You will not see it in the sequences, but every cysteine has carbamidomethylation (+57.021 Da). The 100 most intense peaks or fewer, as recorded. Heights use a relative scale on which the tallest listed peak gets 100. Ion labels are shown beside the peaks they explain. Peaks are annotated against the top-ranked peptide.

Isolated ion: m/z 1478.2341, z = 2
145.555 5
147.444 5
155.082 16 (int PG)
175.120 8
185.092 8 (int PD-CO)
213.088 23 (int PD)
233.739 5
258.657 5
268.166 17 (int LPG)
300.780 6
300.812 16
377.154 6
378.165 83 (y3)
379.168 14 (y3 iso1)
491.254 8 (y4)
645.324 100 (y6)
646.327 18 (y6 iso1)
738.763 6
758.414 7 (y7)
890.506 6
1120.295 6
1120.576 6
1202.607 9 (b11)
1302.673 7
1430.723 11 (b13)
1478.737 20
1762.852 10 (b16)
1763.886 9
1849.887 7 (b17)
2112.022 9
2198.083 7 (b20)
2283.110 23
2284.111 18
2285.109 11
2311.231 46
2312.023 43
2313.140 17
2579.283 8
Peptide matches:
#1 FQSAVAALREEVENFASNFSLPGLPDF | 90%
Modifications: none | Calculated monoisotopic mass: 2954.4450 Da | Share of listed intensity explained: 54% | Bond coverage: 8 of 26 | Organism: Rattus norvegicus | Neutral mass: 2954.454 Da | Order not shown by the fragments: F1-E11, V12-E13, N14-A16, N18-S20, P22-G23, P25-F27

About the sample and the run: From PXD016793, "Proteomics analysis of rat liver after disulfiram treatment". The sample derives from Rattus norvegicus. Sample details: strain: Sprague-Dawley; material: liver; treatment: disulfiram; dose: 100 mg/kg body weight; medium: standard diet; time: 12 weeks. Digestion: trypsin. MS2 spectra: HCD, acquired on Q Exactive.